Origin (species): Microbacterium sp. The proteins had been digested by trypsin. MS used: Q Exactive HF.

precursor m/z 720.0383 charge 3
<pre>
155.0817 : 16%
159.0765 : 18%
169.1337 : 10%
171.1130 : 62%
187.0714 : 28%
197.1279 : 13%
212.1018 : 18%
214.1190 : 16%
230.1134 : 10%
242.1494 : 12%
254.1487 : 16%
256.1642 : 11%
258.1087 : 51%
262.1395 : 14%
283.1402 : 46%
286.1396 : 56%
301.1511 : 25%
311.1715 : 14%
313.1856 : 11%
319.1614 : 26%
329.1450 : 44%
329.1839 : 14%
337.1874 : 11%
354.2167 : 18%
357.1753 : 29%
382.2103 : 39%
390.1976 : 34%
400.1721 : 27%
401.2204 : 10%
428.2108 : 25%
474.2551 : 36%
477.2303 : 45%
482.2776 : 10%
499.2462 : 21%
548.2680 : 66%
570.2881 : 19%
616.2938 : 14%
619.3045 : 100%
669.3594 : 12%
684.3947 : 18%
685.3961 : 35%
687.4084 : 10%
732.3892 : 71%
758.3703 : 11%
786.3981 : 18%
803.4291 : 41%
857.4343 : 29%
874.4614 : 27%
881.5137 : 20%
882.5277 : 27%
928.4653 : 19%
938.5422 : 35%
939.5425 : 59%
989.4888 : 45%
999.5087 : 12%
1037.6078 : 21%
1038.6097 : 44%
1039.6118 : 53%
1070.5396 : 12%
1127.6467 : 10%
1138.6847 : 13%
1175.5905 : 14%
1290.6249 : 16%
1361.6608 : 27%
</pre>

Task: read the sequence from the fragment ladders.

Precursor neutral mass is 2157.093 Da (m/z 720.0383, charge state 3+).

Stepping through the y ions from the C-terminus, beginning from water plus a proton (19.018):
y2 262.1395: +243.1217 = a gap consistent with D + K, or R + S
y3 319.1614: +57.0219 = G
y4 390.1976: +71.0362 = A
y5 477.2303: +87.0327 = S
y6 548.2680: +71.0377 = A
y7 619.3045: +71.0365 = A
y8 732.3892: +113.0847 = L/I
y9 803.4291: +71.0399 = A
y10 874.4614: +71.0323 = A
y11 989.4888: +115.0274 = D
y13 1175.5905: +186.1017 = a gap consistent with S + V
y14 1290.6249: +115.0344 = D
y15 1361.6608: +71.0359 = A
Final y -> MH+: 796.44 = residues left unassigned

Start at 1.007 (a proton) and follow the b series from the N-terminus:
b2 171.1130: +170.1057 = a gap consistent with A + V, or G + L/I
b3 286.1396: +115.0266 = D
b4 357.1753: +71.0357 = A
b5 428.2108: +71.0355 = A
b6 499.2462: +71.0354 = A
b7 570.2881: +71.0419 = A
b8 669.3594: +99.0713 = V
b? 1070.5396: +401.1802 = residues left unassigned

Between the cleavages of b 669.3594 and y 1361.6608, by the precursor mass: 128.09 = K
Between the cleavages of b 1070.5396 and y 1175.5905, by the precursor mass: 87.02 = S
Between the cleavages of b 1070.5396 and y 989.4888, by the precursor mass: 99.08 = V

The steps fix [gap 170.1057]DAAAAVKADSVDAALAASAG[gap 243.1217], where a mass stands for residues that they leave open. L = Leu or Ile.

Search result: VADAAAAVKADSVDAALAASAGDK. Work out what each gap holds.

VA accounts for the 170.1057 gap (calc. 170.106).
DK accounts for the 243.1217 gap (calc. 243.122).
The whole peptide comes to 2157.091 Da, against 2157.093 measured.

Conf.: high, 99%
Peak assignments:
159.0765 AS internal
171.1130 b2
187.0714 AD internal
214.1190 AAA internal
230.1134 y5-H2O²⁺
242.1494 AAV internal
256.1642 AAL internal
258.1087 ADA internal
262.1395 y2
286.1396 b3
301.1511 y3-H2O
313.1856 AAAV internal
319.1614 y3
329.1450 ADAA internal
329.1839 a4
357.1753 b4
390.1976 y4
428.2108 b5
477.2303 y5
499.2462 b6
548.2680 y6
570.2881 b7
619.3045 y7
669.3594 b8
732.3892 y8
786.3981 y9-NH3
803.4291 y9
857.4343 y10-NH3
874.4614 y10
928.4653 y21-NH3²⁺
989.4888 y11
1070.5396 b12
1175.5905 y13
1290.6249 y14
1361.6608 y15